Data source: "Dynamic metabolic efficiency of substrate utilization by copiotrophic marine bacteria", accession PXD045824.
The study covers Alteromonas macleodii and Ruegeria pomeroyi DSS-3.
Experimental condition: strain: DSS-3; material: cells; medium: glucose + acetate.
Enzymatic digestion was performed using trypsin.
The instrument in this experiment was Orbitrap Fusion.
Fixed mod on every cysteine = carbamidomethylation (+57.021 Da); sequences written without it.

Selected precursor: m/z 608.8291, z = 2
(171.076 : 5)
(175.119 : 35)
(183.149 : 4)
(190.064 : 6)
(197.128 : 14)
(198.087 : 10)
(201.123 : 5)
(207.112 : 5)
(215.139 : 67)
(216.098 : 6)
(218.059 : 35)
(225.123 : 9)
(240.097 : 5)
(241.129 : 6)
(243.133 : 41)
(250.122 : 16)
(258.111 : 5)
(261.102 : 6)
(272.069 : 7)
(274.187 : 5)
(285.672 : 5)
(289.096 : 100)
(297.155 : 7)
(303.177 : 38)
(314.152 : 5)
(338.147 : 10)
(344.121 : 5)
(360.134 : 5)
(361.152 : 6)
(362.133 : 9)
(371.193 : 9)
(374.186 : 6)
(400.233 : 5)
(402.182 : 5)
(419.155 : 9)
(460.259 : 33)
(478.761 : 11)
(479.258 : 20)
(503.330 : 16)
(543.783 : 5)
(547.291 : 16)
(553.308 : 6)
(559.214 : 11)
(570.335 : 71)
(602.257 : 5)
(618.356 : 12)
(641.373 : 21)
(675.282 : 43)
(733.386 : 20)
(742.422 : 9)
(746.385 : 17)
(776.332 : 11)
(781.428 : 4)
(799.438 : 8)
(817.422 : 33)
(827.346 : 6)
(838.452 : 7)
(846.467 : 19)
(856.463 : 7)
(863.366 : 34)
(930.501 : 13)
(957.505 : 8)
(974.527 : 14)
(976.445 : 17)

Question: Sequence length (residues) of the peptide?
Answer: It has 10 residues.

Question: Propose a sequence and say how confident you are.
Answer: LEQLDDSLKR
How sure: very strong, 99%

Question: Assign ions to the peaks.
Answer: y1 175.119, a2 215.139, b2-H2O 225.123, b2 243.133, b3 371.193, y8-H2O(2+) 478.761, y8-NH3(2+) 479.258, y4 503.330, y5 618.356, y6 733.386, y7 846.467, y8-NH3 957.505, y8 974.527